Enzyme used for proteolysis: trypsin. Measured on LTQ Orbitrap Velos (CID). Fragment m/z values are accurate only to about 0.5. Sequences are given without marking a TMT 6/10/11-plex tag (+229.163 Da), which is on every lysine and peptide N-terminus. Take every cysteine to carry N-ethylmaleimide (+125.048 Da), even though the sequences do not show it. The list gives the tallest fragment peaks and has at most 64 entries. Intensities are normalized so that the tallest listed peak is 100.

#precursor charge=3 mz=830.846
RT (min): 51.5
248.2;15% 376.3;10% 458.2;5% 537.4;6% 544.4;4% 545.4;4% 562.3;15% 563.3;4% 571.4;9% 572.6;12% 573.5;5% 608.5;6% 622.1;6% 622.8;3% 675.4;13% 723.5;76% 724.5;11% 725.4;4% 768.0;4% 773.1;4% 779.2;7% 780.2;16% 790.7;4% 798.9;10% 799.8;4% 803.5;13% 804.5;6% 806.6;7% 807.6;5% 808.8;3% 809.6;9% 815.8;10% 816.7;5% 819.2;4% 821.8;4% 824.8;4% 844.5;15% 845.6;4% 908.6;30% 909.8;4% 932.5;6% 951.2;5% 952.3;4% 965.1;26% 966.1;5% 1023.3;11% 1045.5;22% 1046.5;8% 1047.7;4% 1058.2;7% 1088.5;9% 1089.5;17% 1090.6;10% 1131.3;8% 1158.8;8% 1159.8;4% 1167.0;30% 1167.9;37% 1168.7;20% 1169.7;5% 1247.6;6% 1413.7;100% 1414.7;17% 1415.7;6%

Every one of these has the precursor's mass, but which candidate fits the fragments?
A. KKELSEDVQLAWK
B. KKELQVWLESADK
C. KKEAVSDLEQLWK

C, which is KKEAVSDLEQLWK. Matches among the b and y ions: 9 for A, 7 for B and 17 for C.

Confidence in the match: almost certain
Fragment ions: 376.3: y1; 537.4: b3^2; 544.4: y2-18; 562.3: y2; 563.3: y2+i; 675.4: y3; 723.5: b7^2; 780.2: b8^2; 803.5: y4; 804.5: y4+i; 844.5: b9^2; 908.6: b10^2; 932.5: y5; 965.1: b11^2; 1045.5: y6; 1046.5: y6+i; 1058.2: b12^2; 1247.6: y8